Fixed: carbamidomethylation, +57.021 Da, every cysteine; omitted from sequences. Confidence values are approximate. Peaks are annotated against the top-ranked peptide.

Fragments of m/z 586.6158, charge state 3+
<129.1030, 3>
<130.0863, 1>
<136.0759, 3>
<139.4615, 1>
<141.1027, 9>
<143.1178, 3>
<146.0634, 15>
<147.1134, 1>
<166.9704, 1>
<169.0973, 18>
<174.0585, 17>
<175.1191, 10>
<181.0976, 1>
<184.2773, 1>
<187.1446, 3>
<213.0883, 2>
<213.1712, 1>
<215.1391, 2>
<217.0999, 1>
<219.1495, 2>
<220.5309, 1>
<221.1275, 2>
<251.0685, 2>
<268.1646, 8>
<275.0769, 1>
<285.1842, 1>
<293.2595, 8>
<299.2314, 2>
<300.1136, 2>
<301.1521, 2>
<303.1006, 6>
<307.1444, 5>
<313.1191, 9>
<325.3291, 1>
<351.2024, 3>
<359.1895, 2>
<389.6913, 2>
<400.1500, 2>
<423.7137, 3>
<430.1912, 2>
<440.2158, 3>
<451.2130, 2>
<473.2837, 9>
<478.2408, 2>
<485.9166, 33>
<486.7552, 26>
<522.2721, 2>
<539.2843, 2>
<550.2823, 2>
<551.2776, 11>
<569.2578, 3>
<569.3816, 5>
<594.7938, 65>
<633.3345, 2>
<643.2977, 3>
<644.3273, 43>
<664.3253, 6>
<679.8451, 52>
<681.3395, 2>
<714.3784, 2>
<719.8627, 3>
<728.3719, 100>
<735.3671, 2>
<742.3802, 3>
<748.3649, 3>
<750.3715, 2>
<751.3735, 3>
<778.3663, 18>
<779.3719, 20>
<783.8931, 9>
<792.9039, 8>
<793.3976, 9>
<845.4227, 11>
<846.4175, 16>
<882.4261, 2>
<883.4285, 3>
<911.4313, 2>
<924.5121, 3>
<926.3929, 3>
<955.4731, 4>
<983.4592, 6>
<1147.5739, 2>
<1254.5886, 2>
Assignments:
175.1191: y1 +R
473.2837: y4 +QVA
486.7552: y8^2+
551.2776: y9^2+ +E
594.7938: y10^2+ +S
644.3273: y11^2+ +V
679.8451: y12^2+ +A
728.3719: y13^2+ +P
485.9166: y13^3+
174.0585: b1 +(ac)-M
303.1006: b2 +E
400.1500: b3 +P
955.4731: y8-NH3
478.2408: y8-NH3^2+
719.8627: y13-NH3^2+
783.8931: y14-H2O^2+
146.0634: a1
141.1027: internal PA-CO
169.0973: internal PA
268.1646: internal PAV
ID: (ac)-MEPAVSEPMRDQVAR (prob. 99%)
PTMs: acetylation on the N-terminus
Molecular formula: C72H120N22O25S2
Mass error: +1.1 ppm
Share of listed intensity explained: 66%
Cleavages seen: 9 of 14
Protein match: Sterol-4-alpha-carboxylate 3-dehydrogenase, decarboxylating (NSDHL, Q15738)
Position in protein: 1-15
Taxon: Homo sapiens
Measured neutral mass: 1756.826 Da

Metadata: This sample is of Homo sapiens origin. The study identifies SUMO-2 target proteins whose SUMOylation changes under replication stress in human cells. U2OS cells expressing His10-SUMO-2 were treated with hydroxyurea for 0, 2 or 24 hours, with parental U2OS cells as purification control, in five biological replicates; a site-specific approach mapped SUMO-2 acceptor lysines. The sample: strain: U2OS; extract: His10-SUMO-2 conjugate purification (denaturing). The proteins underwent trypsin digestion. For these spectra the fragmentation method was HCD.